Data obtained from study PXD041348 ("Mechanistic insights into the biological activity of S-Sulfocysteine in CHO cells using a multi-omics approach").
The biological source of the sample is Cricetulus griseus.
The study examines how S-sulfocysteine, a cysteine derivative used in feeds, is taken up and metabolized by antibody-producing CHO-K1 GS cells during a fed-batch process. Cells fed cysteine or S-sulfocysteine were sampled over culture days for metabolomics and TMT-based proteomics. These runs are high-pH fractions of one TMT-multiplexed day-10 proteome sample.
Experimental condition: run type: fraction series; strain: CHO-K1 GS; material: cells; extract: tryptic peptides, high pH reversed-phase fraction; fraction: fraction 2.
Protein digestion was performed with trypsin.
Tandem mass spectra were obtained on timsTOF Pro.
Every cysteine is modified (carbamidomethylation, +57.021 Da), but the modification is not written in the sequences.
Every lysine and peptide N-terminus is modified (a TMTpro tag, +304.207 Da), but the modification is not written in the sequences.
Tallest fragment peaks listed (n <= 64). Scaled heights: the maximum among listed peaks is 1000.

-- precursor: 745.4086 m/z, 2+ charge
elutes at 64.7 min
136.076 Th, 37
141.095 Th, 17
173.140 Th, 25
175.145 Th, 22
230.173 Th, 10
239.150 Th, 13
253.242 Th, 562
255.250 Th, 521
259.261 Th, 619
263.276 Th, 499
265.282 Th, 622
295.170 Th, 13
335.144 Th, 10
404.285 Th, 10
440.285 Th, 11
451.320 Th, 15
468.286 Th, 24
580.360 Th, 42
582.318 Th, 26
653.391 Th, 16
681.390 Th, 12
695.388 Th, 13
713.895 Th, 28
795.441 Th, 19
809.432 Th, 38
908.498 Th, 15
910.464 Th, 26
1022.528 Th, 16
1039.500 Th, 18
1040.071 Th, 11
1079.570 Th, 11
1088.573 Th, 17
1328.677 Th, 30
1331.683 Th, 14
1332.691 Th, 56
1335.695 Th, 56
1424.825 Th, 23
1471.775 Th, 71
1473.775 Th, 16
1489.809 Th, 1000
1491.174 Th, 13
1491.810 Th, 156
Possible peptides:
  YNVNDEK (fairly high, 90%)
Modified residues: only the fixed ones; Precursor error: -2.9 ppm; Matched intensity: 28%; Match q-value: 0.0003; Neutral mass: 1488.803 Da
Fragment annotation: 136.076 -> Y immonium; 440.285 -> a1; 451.320 -> y1; 468.286 -> b1; 580.360 -> y2; 582.318 -> b2; 653.391 -> a3; 681.390 -> b3; 695.388 -> y3; 795.441 -> b4; 809.432 -> y4; 908.498 -> y5; 910.464 -> b5; 1022.528 -> y6; 1039.500 -> b6; 1489.809 -> parent